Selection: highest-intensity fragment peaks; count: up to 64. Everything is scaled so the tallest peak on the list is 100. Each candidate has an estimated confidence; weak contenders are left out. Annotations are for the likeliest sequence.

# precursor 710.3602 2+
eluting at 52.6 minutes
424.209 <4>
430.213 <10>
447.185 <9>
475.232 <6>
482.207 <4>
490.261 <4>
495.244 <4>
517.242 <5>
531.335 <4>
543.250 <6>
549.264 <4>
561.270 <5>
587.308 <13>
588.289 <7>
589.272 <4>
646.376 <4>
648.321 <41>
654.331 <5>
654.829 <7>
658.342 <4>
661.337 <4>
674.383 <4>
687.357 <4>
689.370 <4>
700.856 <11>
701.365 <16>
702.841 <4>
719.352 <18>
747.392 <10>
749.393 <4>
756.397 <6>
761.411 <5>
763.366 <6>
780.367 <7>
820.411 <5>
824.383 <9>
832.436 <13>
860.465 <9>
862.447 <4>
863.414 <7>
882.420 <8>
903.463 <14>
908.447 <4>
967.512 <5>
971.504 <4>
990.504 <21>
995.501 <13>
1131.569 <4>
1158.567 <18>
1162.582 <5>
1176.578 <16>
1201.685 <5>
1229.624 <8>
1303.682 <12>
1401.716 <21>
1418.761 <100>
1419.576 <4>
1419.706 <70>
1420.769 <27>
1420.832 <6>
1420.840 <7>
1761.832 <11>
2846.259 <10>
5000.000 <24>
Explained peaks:
- 475.232: y4
- 719.352: y6
- 832.436: y7
- 903.463: y8
- 990.504: y9
- 1176.578: y10
- 430.213: b3
- 517.242: b4
- 588.289: b5
- 701.365: b6
- 1158.567: y10-H2O
- 1419.706: p
Proposed sequence: DKWSALMLNADR (prob. 99%)
Modifications: none | Mass error: +5.8 ppm | Matched intensity: 30% | Cleavages seen: 6 of 11 | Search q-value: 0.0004 | Measured neutral mass: 1418.706 Da | Residues whose order the peaks leave open: D1-K2, M7-L8, N9-R12

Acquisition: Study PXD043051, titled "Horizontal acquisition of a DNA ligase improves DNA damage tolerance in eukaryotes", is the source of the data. Organism: Adineta vaga. Conditions of this sample: material: whole animal soluble protein extract. Digestion: trypsin. Instrument: timsTOF Pro.